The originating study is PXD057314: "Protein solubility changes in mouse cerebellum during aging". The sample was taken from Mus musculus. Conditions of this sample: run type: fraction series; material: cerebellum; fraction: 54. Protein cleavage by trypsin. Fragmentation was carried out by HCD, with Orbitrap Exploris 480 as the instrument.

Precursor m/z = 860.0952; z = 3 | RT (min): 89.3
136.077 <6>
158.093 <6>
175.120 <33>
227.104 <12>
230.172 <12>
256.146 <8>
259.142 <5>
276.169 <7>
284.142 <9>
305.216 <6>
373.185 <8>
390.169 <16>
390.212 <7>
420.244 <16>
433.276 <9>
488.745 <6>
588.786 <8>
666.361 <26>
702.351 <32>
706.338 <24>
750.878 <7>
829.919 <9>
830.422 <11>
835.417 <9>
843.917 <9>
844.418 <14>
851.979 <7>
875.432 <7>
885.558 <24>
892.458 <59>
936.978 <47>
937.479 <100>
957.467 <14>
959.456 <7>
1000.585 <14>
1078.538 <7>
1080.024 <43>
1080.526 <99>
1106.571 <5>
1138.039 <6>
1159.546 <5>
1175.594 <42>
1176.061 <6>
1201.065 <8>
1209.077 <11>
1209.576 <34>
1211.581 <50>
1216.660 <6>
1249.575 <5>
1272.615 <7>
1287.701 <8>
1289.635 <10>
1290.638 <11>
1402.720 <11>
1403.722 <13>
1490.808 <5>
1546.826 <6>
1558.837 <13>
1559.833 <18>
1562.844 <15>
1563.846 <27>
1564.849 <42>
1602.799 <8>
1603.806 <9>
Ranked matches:
1. (+304.21)-DGGGDGGRAELNPWPEYINTR	firm, 99%
Elemental formula: C105[13C]7H169N31[15N]2O37
Precursor mass error: +4.1 ppm
Matched intensity: 66%
Bonds covered: 11 of 20
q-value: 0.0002
Identified fragments:
136.077 <6> <immonium Y>
158.093 <6> <y1-NH3>
175.120 <33> <y1>
227.104 <12> <internal-PE>
230.172 <12> <?>
256.146 <8> <internal-PW-CO>
259.142 <5> <y2-NH3>
276.169 <7> <y2>
284.142 <9> <internal-PW>
305.216 <6> <tag ion>
373.185 <8> <y3-NH3>
390.169 <16> <internal-PEY>
390.212 <7> <y3>
420.244 <16> <b1>
433.276 <9> <?>
488.745 <6> <b8^2>
588.786 <8> <b10^2>
666.361 <26> <y5>
702.351 <32> <b12^2>
706.338 <24> <b5>
750.878 <7> <b13^2>
829.919 <9> <?>
830.422 <11> <?>
835.417 <9> <?>
843.917 <9> <b14^2>
844.418 <14> <b14^2 isotope>
851.979 <7> <?>
875.432 <7> <y7-NH3>
885.558 <24> <?>
892.458 <59> <y7>
936.978 <47> <y16^2>
937.479 <100> <y16^2 isotope>
957.467 <14> <?>
959.456 <7> <b8-NH3>
1000.585 <14> <?>
1078.538 <7> <y8>
1080.024 <43> <y20^2>
1080.526 <99> <y20^2 isotope>
1106.571 <5> <?>
1138.039 <6> <?>
1159.546 <5> <b10-NH3>
1175.594 <42> <y9>
1176.061 <6> <?>
1201.065 <8> <?>
1209.077 <11> <?>
1209.576 <34> <?>
1211.581 <50> <?>
1216.660 <6> <?>
1249.575 <5> <?>
1272.615 <7> <b11-NH3>
1287.701 <8> <?>
1289.635 <10> <prec^2>
1290.638 <11> <?>
1402.720 <11> <y11>
1403.722 <13> <y11 isotope>
1490.808 <5> <?>
1546.826 <6> <?>
1558.837 <13> <?>
1559.833 <18> <?>
1562.844 <15> <?>
1563.846 <27> <?>
1564.849 <42> <?>
1602.799 <8> <y13>
1603.806 <9> <y13 isotope>